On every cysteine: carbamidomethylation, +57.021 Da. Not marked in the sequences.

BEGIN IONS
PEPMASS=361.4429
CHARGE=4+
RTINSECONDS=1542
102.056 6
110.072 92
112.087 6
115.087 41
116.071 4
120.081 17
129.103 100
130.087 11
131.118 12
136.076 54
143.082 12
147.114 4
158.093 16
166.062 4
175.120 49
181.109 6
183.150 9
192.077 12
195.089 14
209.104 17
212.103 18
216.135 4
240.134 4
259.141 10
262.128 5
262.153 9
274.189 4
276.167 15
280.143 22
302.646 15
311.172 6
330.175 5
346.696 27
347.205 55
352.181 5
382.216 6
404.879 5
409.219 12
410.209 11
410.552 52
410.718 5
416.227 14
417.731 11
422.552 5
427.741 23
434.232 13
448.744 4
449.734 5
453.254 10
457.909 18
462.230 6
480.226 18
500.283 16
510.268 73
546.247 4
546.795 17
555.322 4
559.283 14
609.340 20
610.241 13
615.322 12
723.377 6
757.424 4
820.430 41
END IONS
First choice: AAAHGSKPNVYATR [probable, 90%]
Modified residues: none; Formula: C62H99N21O19; Monoisotopic mass: 1441.7426 Da; Mass error: -0.1 ppm; Bond coverage: 11 of 13; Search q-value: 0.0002; Source protein: Protein-glutamine gamma-glutamyltransferase K (Tgm1, Q9JLF6); Position in protein: 559-572
Fragment annotation:
- y1+, 175.120
- y2+, 276.167
- y3+, 347.205
- y4+, 510.268
- y5+, 609.340
- y6+, 723.377
- y7+, 820.430
- y7++, 410.718
- y10++, 546.795
- y11++, 615.322
- y11+++, 410.552
- y12+++, 434.232
- y13+++, 457.909
- b2+, 143.082
- y1-NH3+, 158.093
- y2-NH3+, 259.141
- y3-NH3+, 330.175
- b8-NH3++, 352.181
- a2+, 115.087
- int. AH-CO, 181.109
- int. HG, 195.089
- int. AH, 209.104
- int. PN, 212.103
- int. SK, 216.135
- int. AAH, 280.143
- int. PNV, 311.172
- imm H, 110.072
- imm R-NH3, 112.087
- imm Y, 136.076

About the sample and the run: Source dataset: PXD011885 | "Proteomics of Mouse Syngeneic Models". Organism: Mus musculus. Experimental condition: strain: F9; tumor type: teratocarcinoma; extract: membrane-enriched fraction. Proteins were digested with trypsin. Instrument: Q Exactive, HCD.